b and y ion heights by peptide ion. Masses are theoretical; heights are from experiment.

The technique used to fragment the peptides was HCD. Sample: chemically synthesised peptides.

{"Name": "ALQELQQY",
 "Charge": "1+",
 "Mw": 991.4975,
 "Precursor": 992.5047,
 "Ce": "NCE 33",
 "ms2": [[182.081,290,"y1"],[310.140,280,"y2"],[313.187,440,"b3"],[438.198,100,"y3"],[442.230,999,"b4"],[551.282,90,"y4"],[555.314,400,"b5"],[680.325,50,"y5"],[683.372,150,"b6"],[811.431,100,"b7"]]}

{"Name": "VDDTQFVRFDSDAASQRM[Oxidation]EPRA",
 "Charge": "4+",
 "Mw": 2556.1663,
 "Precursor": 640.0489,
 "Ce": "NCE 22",
 "ms2": [[215.103,318,"b2"],[330.130,68,"b3"],[343.209,45,"y3"],[431.177,45,"b4"],[481.241,23,"b8(2+)"],[531.261,23,"y9(2+)"],[559.236,34,"b5"],[566.780,57,"y10(2+)"],[584.941,170,"y15(3+)"],[612.288,34,"b10(2+)"],[617.964,125,"y16(3+)"],[624.294,68,"y11(2+)"],[666.987,250,"y17(3+)"],[667.810,91,"y12(2+)"],[709.673,216,"y18(3+)"],[725.323,23,"y13(2+)"],[743.355,170,"y19(3+)"],[781.698,999,"y20(3+)"],[798.857,34,"y14(2+)"],[805.373,23,"b7"],[820.040,840,"y21(3+)"]]}

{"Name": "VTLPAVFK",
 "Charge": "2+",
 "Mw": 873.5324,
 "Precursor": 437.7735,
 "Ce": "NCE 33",
 "ms2": [[147.113,80,"y1"],[201.123,240,"b2"],[281.173,140,"y5(2+)"],[294.181,360,"y2"],[337.715,20,"y6(2+)"],[388.239,20,"y7(2+)"],[393.250,170,"y3"],[464.287,130,"y4"],[482.297,40,"b5"],[561.340,999,"y5"],[674.424,350,"y6"],[775.471,260,"y7"]]}